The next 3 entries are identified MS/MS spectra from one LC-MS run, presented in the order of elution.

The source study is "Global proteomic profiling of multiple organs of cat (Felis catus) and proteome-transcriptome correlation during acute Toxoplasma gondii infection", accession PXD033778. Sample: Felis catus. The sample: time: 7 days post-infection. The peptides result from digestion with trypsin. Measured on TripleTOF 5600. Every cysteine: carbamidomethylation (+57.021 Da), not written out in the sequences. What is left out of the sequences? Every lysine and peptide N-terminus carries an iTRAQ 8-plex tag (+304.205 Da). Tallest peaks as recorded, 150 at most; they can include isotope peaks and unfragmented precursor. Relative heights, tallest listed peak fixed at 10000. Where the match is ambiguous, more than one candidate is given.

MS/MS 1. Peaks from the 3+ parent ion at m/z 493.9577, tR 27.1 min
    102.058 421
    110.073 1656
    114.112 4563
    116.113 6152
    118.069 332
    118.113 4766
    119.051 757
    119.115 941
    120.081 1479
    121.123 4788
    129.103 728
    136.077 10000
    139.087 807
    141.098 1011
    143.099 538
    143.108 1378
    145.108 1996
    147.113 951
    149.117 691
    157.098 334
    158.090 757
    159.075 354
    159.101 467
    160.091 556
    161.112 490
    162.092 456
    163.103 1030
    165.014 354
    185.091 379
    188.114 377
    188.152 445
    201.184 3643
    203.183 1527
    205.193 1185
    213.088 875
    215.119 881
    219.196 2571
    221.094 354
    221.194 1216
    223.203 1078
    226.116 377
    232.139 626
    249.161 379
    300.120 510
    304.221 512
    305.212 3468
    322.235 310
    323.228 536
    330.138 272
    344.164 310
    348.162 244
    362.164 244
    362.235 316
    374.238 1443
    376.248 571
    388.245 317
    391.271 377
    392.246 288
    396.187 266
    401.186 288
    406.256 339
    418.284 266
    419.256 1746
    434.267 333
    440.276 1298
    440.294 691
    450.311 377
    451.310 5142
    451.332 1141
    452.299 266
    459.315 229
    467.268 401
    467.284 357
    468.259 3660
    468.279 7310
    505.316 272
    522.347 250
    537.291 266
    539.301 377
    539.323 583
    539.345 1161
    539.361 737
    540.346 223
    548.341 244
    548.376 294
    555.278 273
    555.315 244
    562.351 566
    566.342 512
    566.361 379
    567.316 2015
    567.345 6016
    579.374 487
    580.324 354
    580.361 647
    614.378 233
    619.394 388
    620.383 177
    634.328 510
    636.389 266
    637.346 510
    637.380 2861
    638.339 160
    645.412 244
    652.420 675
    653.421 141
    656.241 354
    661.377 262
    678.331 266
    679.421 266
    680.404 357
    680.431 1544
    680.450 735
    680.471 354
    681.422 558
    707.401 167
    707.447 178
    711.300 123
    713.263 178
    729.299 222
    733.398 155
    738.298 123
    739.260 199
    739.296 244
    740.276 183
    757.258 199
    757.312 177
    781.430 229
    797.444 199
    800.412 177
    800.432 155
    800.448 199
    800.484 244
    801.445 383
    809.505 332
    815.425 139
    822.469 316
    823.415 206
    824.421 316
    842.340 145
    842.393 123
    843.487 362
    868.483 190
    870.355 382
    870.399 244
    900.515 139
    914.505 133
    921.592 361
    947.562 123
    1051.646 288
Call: YVLYGEK 99%
From protein: Small ribosomal subunit protein mS29 (DAP3, A0ABI7WXA9) | Order not shown by the fragments: none
Identified fragments: reporter ion = 114.112; reporter ion = 116.113; reporter ion = 118.113; reporter ion = 119.115; reporter ion = 121.123; imm. Y = 136.077; tag ion = 305.212; a1+ = 440.276; y1+ = 451.310; b1+ = 468.279; a2+ = 539.345; a2+ isotope = 540.346; y2-H2O+ = 562.351; b2+ = 567.345; y2+ = 580.361; y3+ = 637.380; b3+ = 680.431; y4+ = 800.448; b4+ = 843.487; b5+ = 900.515

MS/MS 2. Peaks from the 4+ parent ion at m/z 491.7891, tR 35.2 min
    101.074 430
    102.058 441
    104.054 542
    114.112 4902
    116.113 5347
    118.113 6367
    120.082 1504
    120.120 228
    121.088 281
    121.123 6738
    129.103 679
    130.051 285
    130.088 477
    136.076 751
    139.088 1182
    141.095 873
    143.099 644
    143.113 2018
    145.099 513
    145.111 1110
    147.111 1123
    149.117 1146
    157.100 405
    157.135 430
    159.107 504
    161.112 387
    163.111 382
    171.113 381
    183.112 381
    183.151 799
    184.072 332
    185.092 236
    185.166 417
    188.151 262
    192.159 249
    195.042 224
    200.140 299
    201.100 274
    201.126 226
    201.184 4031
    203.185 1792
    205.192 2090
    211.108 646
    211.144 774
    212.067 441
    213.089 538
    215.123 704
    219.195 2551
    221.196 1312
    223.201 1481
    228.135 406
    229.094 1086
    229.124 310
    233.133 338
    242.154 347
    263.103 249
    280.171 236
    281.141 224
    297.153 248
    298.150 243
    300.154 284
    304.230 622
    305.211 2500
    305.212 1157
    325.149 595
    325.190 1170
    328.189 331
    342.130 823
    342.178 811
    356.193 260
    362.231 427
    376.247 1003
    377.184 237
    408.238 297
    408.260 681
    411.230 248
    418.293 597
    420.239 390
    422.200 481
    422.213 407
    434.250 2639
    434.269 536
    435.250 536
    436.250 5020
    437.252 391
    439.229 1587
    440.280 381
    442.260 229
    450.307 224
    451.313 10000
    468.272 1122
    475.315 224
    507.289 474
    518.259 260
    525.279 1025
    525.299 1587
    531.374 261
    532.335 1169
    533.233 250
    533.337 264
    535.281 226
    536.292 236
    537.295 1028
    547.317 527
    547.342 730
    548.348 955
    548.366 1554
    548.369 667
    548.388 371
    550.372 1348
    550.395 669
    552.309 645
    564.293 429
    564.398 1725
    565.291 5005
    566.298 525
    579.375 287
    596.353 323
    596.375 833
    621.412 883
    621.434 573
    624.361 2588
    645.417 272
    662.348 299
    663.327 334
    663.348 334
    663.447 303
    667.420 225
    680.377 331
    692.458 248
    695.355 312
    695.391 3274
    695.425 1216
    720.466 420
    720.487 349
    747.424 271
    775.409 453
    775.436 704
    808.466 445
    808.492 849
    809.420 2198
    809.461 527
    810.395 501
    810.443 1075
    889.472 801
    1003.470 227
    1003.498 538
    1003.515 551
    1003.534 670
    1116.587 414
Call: MEPLNNLQVAVK 99%
Order not shown by the fragments: none
Identified fragments: imm. M = 104.054; reporter ion = 114.112; reporter ion = 116.113; reporter ion = 118.113; reporter ion = 120.120; tag ion = 305.211; int LNN = 342.178; int NLQ = 356.193; a1+ = 408.260; b1+ = 436.250; b1+ isotope = 437.252; int PLNN = 439.229; y1+ = 451.313; a2+ = 537.295; y2+ = 550.395; int PLNNL = 552.309; b2+ = 565.291; b2+ isotope = 566.298; y3+ = 621.434; b3+ = 662.348; y4+ = 720.487; b4+ = 775.436; b5+ = 889.472; b6+ = 1003.515; b7+ = 1116.587

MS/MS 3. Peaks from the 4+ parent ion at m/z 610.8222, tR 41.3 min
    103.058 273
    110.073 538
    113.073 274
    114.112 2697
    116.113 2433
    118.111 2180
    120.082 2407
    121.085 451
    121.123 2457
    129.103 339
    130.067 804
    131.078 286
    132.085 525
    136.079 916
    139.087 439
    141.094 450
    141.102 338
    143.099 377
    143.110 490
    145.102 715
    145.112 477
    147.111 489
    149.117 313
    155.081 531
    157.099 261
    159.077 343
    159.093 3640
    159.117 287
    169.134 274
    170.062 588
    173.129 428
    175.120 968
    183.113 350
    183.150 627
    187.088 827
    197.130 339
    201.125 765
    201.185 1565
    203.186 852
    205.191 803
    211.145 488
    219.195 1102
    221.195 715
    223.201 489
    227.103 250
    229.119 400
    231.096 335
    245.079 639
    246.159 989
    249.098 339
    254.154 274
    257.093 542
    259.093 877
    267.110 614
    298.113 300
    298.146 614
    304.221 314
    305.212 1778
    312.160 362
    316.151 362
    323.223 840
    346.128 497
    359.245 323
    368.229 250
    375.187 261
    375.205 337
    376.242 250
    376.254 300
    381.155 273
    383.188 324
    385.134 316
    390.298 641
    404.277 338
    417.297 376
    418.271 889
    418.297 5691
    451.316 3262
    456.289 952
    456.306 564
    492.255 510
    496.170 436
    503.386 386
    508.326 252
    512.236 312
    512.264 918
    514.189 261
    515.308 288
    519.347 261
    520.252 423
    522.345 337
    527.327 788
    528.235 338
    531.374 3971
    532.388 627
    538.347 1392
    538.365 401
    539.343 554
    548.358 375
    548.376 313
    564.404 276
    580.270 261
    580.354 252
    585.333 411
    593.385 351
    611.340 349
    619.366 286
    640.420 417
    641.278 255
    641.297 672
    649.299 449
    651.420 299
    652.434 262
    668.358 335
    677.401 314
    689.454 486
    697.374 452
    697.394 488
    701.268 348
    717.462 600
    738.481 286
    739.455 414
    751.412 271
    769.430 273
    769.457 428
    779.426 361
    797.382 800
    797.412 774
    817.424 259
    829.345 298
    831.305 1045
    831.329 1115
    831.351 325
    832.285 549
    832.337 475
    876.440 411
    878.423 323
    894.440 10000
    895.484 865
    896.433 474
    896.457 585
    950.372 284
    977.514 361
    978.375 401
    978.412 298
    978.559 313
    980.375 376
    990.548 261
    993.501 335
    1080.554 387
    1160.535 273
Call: ILWQGTEDLSVPGVEHEAR 99%
Order not shown by the fragments: Q4-L9, G13-V14
Identified fragments: imm. H = 110.073; reporter ion = 114.112; reporter ion = 116.113; reporter ion = 118.111; reporter ion = 121.123; imm. W = 159.093; y1+ = 175.120; y2+ = 246.159; tag ion = 305.212; int DLS = 316.151; int TED = 346.128; y3+ = 375.205; a1+ = 390.298; b1+ = 418.297; a2+ = 503.386; y4+ = 512.264; int PGVEH = 520.252; b2+ = 531.374; y5+ = 641.297; int PGVEHE = 649.299; a3+ = 689.454; b3+ = 717.462; y7+ = 797.382; y8-H2O+ = 876.440; y8+ = 894.440; y9+ = 993.501; y10+ = 1080.554